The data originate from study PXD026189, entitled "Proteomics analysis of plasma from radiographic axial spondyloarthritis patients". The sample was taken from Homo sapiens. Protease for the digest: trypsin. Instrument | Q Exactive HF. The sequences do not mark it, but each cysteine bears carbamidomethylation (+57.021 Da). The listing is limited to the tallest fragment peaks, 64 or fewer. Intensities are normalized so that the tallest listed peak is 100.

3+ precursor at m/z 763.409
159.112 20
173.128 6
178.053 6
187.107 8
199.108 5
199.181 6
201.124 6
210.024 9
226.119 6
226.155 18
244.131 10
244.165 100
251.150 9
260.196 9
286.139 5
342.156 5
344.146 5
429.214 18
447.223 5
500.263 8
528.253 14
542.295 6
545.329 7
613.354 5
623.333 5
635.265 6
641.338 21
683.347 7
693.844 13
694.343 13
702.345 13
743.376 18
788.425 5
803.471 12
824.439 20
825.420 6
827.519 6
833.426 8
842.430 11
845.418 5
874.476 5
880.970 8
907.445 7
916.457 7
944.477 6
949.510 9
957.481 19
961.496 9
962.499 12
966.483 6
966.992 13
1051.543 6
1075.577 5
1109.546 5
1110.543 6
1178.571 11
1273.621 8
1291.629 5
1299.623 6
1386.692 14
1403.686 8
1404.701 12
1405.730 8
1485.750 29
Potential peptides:
1. SVGFHLPSREFQ[+0.9840]VPTFTIPK	0.95
Matched intensity: 65% | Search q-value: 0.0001 | Protein: Apolipoprotein B-100 (APOB, P04114) | Position in protein: 1325-1344 | Neutral mass: 2287.205 Da | Order taken from the database: S1-V2, P7-S8, R9-Q12, P14-T15, F16-T17, P19-K20
Annotated peaks: 244.165 is y2; 803.471 is y7; 824.439 is y14++; 880.970 is y15++; 949.510 is y16++; 1051.543 is y18++; 187.107 is b2; 244.131 is b3; 528.253 is b5; 641.338 is b6; 825.420 is b8; 1386.692 is b12; 693.844 is b12++; 1485.750 is b13; 743.376 is b13++; 842.430 is b15++; 966.483 is b17++; 226.155 is y2-H2O; 226.119 is b3-H2O; 623.333 is b6-H2O; 833.426 is b15-H2O++; 907.445 is b16-NH3++; 957.481 is b17-H2O++; 159.112 is a2; 500.263 is a5; 199.108 is internal-PT; 251.150 is internal-HL; 342.156 is internal-GFH; 447.223 is internal-PTFT; 694.343 is b12++ isotope; 966.992 is b17++ isotope